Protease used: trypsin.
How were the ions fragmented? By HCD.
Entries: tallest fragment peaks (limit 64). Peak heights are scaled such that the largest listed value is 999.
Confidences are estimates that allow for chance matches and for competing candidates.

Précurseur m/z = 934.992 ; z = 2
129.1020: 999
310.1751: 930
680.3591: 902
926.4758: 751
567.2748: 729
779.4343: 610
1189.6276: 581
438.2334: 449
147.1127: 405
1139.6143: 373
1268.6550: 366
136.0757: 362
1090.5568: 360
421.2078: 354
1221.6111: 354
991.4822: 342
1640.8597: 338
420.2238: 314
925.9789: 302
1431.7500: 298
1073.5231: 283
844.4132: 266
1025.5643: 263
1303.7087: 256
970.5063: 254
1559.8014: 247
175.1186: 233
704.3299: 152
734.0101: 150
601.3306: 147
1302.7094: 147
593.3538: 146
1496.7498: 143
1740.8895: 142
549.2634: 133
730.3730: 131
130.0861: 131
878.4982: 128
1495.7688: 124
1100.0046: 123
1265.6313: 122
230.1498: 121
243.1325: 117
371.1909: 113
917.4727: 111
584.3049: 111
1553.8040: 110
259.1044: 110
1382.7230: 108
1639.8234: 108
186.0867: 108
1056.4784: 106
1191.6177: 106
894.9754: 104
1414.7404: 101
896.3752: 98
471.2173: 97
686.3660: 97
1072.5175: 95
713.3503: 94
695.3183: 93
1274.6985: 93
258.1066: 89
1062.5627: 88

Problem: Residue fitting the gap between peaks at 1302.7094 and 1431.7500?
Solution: That is a gap of 129.0406, so it matches glutamate (E) (residue mass 129.0426).

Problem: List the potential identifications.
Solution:
* KTSGNLENFVVLEQYK, probability 0.99

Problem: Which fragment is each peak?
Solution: 147.1127 y1, 310.1751 y2, 438.2334 y3, 567.2748 y4, 680.3591 y5, 779.4343 y6, 878.4982 y7, 1025.5643 y8, 1139.6143 y9, 1268.6550 y10, 1495.7688 y12, 1639.8234 y14, 1740.8895 y15, 230.1498 b2, 601.3306 b6, 730.3730 b7, 844.4132 b8, 991.4822 b9, 1090.5568 b10, 1189.6276 b11, 1302.7094 b12, 1431.7500 b13, 1559.8014 b14, 129.1020 y1-H2O, 130.0861 y1-NH3, 420.2238 y3-H2O, 421.2078 y3-NH3, 549.2634 y4-H2O, 471.2173 b5-NH3, 584.3049 b6-NH3, 713.3503 b7-NH3, 1073.5231 b10-NH3, 1414.7404 b13-NH3, 1062.5627 a10, 925.9789 precursor-H2O 2+, 926.4758 precursor-NH3 2+, 243.1325 int(LE), 258.1066 int(EQ), 259.1044 int(SGN), 371.1909 int(LEQ), 136.0757 imm. Y